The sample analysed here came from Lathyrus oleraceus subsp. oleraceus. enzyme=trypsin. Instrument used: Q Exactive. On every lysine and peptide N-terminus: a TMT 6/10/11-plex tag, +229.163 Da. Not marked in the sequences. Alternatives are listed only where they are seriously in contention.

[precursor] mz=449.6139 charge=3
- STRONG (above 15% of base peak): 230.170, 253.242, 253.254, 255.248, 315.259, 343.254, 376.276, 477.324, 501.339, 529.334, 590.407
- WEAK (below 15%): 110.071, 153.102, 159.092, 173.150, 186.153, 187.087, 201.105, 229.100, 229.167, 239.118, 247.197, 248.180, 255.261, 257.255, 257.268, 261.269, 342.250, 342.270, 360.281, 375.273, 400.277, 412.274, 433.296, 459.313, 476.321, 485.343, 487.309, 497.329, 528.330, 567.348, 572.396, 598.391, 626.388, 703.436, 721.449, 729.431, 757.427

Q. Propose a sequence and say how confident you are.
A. LWPMLTK - 99%

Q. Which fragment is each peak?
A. 159.092 [Imm-W] | 201.105 [internal-PM-CO] | 229.100 [internal-PM] | 230.170 [whole tag] | 315.259 [a(1)] | 343.254 [b(1)] | 376.276 [y(1)] | 459.313 [y(2)-H2O] | 477.324 [y(2)] | 501.339 [a(2)] | 529.334 [b(2)] | 572.396 [y(3)-H2O] | 590.407 [y(3)] | 598.391 [a(3)] | 626.388 [b(3)] | 703.436 [y(4)-H2O] | 721.449 [y(4)] | 729.431 [a(4)] | 757.427 [b(4)]

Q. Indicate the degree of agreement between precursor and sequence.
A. From the calculated m/z, 449.6139, an error of +0.1 ppm follows.

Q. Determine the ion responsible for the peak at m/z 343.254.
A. m/z 343.254, ion b(1), the first residue (L), charge 1+.

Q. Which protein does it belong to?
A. Pre-tRNA nuclear export protein (KIW84_010203, A0A9D5BB72, Pisum sativum), residues 353 to 359 (shared; other genes: 4).